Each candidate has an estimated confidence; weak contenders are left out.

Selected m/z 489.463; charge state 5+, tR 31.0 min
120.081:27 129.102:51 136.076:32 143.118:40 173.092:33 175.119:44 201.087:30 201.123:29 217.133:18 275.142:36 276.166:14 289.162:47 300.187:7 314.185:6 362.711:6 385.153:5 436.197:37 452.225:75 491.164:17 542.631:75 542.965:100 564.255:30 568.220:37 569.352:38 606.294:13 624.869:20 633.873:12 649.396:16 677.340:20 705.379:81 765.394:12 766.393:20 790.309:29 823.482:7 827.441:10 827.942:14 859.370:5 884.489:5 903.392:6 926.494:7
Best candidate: AVERLEVEKAFHPFIAGPYNR (90%)
Mods: none; Elemental formula: C113H171N31O30; Calculated mass: 2442.2808 Da; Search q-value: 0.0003; Protein: Vigilin (HDLBP, Q00341); Protein positions: 223-243; Precursor neutral mass: 2442.279 Da; Residues whose order the peaks leave open: A1-E8, K9-H12, P13-F14
Fragment assignments:
120.081  immonium F
136.076  immonium Y
143.118  a2
175.119  y1
275.142  y4 2+
276.166  b5-H2O 2+
289.162  y2
452.225  y3
606.294  y5
677.340  y6
705.379  b12 2+
827.441  b14 2+
827.942  b14 2+ iso1
926.494  b8

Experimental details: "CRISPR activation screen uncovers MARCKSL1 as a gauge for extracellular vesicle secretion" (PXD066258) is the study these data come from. Sampled organism(s): Homo sapiens. Digest: trypsin. Fragmentation was done with HCD.